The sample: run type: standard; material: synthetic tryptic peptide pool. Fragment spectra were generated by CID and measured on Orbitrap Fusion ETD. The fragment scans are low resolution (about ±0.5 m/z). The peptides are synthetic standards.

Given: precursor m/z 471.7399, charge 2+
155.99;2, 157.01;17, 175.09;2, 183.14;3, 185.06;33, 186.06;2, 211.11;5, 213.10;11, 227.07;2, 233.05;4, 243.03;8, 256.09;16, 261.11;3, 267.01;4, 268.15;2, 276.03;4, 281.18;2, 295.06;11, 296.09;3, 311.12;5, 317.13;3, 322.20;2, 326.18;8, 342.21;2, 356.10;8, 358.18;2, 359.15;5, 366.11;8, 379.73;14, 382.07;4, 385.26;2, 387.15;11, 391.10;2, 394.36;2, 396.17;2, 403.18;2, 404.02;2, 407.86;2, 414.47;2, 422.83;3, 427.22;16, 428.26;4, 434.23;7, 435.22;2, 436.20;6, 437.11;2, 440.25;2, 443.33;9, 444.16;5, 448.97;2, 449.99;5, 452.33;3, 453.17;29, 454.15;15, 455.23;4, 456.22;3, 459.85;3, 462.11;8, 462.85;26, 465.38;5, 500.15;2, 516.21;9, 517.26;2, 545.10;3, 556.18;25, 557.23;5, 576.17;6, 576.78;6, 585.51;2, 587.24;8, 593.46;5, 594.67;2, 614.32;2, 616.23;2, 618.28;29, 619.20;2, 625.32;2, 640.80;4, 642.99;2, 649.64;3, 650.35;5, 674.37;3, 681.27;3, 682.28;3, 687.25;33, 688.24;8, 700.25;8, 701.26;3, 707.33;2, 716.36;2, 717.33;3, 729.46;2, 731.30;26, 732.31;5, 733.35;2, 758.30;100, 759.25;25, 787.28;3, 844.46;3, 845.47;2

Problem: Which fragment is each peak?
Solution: 157.01 a2; 185.06 b2; 243.03 y2; 256.09 b3; 356.10 y3; 359.15 a4; 379.73 y7++; 387.15 b4; 427.22 y4; 428.26 y4 13C; 462.85 parent-H2O++; 516.21 b5; 517.26 b5 13C; 556.18 y5; 557.23 y5 13C; 587.24 b6; 687.25 y6; 688.24 y6 13C; 700.25 b7; 701.26 b7 13C; 758.30 y7; 759.25 y7 13C; 787.28 b8

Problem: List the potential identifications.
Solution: ALAMEALSH, 0.99

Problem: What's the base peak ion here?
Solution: At m/z 758.30 the ion is y7, which denotes the last 7 residues (AMEALSH), charge 1+.

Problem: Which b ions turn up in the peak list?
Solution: b2, b3, b4, b5, b6, b7 and b8.

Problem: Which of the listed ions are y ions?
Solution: y2, y3, y4, y5, y6 and y7.

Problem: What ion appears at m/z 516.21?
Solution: The annotation at m/z 516.21 is b5, which stands for the first 5 residues (ALAME), charge 1+.